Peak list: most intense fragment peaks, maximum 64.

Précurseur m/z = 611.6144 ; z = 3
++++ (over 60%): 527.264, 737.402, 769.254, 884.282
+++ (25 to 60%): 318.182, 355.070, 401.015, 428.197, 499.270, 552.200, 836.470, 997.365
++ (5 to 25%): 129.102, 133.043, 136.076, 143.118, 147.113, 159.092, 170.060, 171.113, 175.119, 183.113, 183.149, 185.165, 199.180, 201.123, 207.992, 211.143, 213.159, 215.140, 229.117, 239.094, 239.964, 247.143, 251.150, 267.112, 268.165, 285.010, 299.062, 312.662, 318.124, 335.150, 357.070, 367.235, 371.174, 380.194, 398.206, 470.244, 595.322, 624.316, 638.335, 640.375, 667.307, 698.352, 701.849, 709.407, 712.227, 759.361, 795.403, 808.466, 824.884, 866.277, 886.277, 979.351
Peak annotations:
mz,ion
175.119,y1 +R
335.150,y2 +C(+57.02)
552.200,y4 +GC(+57.02)
712.227,y5 +C(+57.02)
769.254,y6 +G
884.282,y7 +D
997.365,y8 +L
371.174,b3 +C(+57.02)PL
428.197,b4 +G
527.264,b5 +V
624.316,b6 +P
737.402,b7 +L
836.470,b8 +V
318.124,y2-NH3
866.277,y7-H2O
979.351,y8-H2O
133.043,a1
499.270,a5
709.407,a7
143.118,int LG-CO
171.113,int LG
183.149,int PL-CO
185.165,int LV-CO
201.123,int LD-CO
211.143,int PL
213.159,int LV
229.117,int LD
268.165,int PLG
367.235,int PLGV
Proposed peptides:
1. C(+57.02)PLGVPLVLDGC(+57.02)GC(+57.02)C(+57.02)R, almost certain
Molecular formula: C74H125N23O23S4
Calculated mass: 1831.8202 Da
Error: +0.7 ppm
Bond coverage: 12 of 15
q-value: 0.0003
Protein: CCN family member 5 (CCN5, O76076)
Residues: 39-54

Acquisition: Species: Homo sapiens. Conditions of this sample: material: aortic valve leaflet; extract: 4 M guanidine hydrochloride extract (core matrisome), deglycosylated. For digestion, trypsin was used. Peptides were fragmented with HCD and the spectra were recorded on Q Exactive HF.